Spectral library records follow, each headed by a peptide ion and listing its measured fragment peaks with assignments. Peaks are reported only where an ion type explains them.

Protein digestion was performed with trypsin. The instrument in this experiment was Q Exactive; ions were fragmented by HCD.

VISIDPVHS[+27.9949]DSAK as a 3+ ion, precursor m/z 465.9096
```
110.07:0.24 immonium H
129.10:0.22 y1-H2O
130.09:0.13 y1-NH3
147.11:0.22 y1
169.13:0.16 int(PV-CO)
185.09:0.05 int(DP-CO)
185.16:1.00 a2
197.13:0.07 int(PV)
201.12:0.32 y2-NH3
213.09:0.04 int(DP)
213.16:0.16 b2
218.15:0.06 y2
229.12:0.06 int(ID)
253.09:0.04 int(HS[+27.9949])
305.18:0.17 y3
316.15:0.14 int(SID)
334.19:0.05 int(PVH)
336.65:0.13 y6 2+
368.12:0.06 int(HS[+27.9949]D)
386.18:0.05 y7 2+
420.21:0.14 y4
434.71:0.47 y8 2+
449.21:0.09 int(DPVH)
492.22:0.19 y9 2+
535.24:0.34 y5
564.24:0.08 int(PVHS[+27.9949]D)
592.28:0.09 y11 2+
592.78:0.10 y11 2+ iso1
654.28:0.09 y6-H2O
672.29:0.41 y6
771.36:0.06 y7
850.40:0.06 y8-H2O
868.42:0.43 y8
983.44:0.16 y9
```
ID confidence: 0.90

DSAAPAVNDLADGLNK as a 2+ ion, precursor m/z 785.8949
```
129.10:0.22 y1-H2O
147.11:0.16 y1
185.06:0.32 b2-H2O
203.07:0.11 b2
244.09:0.07 int(ADG)
256.09:1.00 b3-H2O
261.15:0.15 y2
268.16:0.16 int(PAV)
274.10:0.72 b3
343.16:0.08 int(NDL)
345.14:0.20 b4
431.26:0.19 y4
546.28:0.09 y5
613.82:0.27 y12 2+
617.32:0.14 y6
845.44:0.08 y8
959.48:0.40 y9
1058.53:0.16 y10
1226.63:0.51 y12
```
ID confidence: 0.99

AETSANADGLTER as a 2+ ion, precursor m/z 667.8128
```
131.08:0.07 int(SA-CO)
158.09:0.06 y1-NH3
159.08:0.07 int(SA)
161.09:0.10 int(TS-CO)
171.08:0.25 int(TS-H2O)
173.09:0.51 a2
175.12:0.37 y1
186.09:0.10 int(AN)
189.09:0.13 int(TS)
201.09:0.70 b2
213.09:0.10 int(ET-H2O)
231.10:0.07 int(ET)
284.12:0.13 b3-H2O
302.13:0.16 b3
304.16:0.10 y2
371.15:0.15 b4-H2O
405.21:0.16 y3
442.19:0.09 b5-H2O
518.29:0.08 y4
575.31:1.00 y5
672.33:0.06 y6-H2O
673.32:0.10 y6-NH3
690.34:0.97 y6
761.38:0.62 y7
858.40:0.13 y8-NH3
875.42:0.67 y8
929.43:0.10 y9-NH3
946.46:0.43 y9
1033.49:0.35 y10
1134.54:0.23 y11
```
ID confidence: 0.99

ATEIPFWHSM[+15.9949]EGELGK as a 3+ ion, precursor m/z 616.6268
```
110.07:0.14 immonium H
120.08:0.09 immonium F
129.10:0.29 y1-H2O
130.09:0.12 y1-NH3
145.10:0.41 a2
147.11:0.20 y1
155.08:0.81 b2-H2O
159.09:0.24 immonium W
173.09:0.43 b2
186.12:0.14 y2-H2O
187.11:0.05 y2-NH3
203.10:0.13 int(TE-CO)
204.13:0.52 y2
213.09:0.08 int(TE-H2O)
215.14:0.28 int(EI-CO)
217.13:0.47 int(PF-CO)
231.10:0.18 int(TE)
243.13:0.06 int(EI)
245.13:0.47 int(PF)
284.12:1.00 b3-H2O
302.13:0.41 b3
317.22:0.26 y3
324.14:0.11 int(WH)
387.22:0.09 a4
415.22:0.05 b4
502.23:0.12 y9 2+
503.28:0.10 y5
563.27:0.09 y10-CH4SO 2+
568.26:0.07 int(PFWH)
586.26:0.06 y10-H2O 2+
586.76:0.07 y10-NH3 2+
595.27:0.19 y10 2+
632.32:0.06 y6
636.80:0.07 y11-CH4SO 2+
668.80:0.07 y11 2+
669.30:0.08 y11 2+ iso1
685.33:0.30 y12-CH4SO 2+
708.33:0.08 y12-H2O 2+
715.36:0.06 y7-CH4SO
717.33:0.51 y12 2+
779.36:0.05 y7
802.39:0.24 y8-CH4SO
866.39:0.25 y8
939.45:0.24 y9-CH4SO
1003.45:0.22 y9
1125.52:0.09 y10-CH4SO
1189.53:0.10 y10
```
ID confidence: 0.99